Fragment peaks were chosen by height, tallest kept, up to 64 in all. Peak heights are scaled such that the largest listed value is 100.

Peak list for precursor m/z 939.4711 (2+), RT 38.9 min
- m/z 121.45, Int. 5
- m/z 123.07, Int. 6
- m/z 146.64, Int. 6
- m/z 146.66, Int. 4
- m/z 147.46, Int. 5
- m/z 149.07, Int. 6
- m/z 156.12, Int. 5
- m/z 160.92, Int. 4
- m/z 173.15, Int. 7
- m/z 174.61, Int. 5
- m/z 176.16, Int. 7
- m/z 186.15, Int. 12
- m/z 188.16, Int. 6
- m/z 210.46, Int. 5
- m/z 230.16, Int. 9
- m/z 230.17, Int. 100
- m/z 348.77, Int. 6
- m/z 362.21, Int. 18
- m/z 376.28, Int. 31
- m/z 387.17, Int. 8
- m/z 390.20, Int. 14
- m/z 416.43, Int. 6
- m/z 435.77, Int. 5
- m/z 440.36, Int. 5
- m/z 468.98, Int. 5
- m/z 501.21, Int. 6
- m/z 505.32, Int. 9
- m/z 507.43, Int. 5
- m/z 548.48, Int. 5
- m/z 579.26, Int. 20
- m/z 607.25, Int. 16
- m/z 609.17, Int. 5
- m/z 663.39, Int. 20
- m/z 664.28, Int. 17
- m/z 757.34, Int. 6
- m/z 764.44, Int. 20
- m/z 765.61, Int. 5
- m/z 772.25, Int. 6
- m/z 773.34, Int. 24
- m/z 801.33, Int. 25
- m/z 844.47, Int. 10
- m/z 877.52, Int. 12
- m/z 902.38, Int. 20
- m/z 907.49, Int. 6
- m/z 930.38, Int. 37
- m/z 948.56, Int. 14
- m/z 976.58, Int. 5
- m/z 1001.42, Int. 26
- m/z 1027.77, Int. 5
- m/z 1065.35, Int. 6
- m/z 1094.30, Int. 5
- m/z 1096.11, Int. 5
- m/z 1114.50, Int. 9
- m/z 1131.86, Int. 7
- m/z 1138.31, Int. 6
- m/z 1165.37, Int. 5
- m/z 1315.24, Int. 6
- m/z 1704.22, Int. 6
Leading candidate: [TMT6plex]-C[Carbamidomethyl]GC[Carbamidomethyl]GHEALTGTEK[TMT6plex]
P(correct): 0.99
Mods: a TMT 6/10/11-plex tag on the N-terminus, carbamidomethylation on C1, carbamidomethylation on C3 and a TMT 6/10/11-plex tag on K13
Elemental formula: C71[13C]8H130N20[15N]2O26S2
Mass error: +5.3 ppm
Intensity explained: 65%
Backbone bonds with an ion: 10 of 12
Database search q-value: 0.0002
Protein match: Myelin proteolipid protein (Plp1, P60202)
Taxon: Mus musculus
Measured neutral mass: 1876.928 Da
Interpreted peaks:
ion	m/z
tag ion	230.17
a1	362.21
y1	376.28
b1	390.20
b7²⁺	501.21
y2	505.32
a3	579.26
b3	607.25
y4	663.39
b4	664.28
y5	764.44
a5	773.34
b5	801.33
y6	877.52
a6	902.38
b6	930.38
y7	948.56
b7	1001.42
b8	1114.50

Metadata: Sampled organism(s): Mus musculus. Experimental condition: material: spinal cord, Triton X-100 insoluble fraction; extract: 0.5% Triton X-100 insoluble fraction. Proteins were proteolysed with trypsin. Analysis was carried out on Orbitrap Fusion Lumos.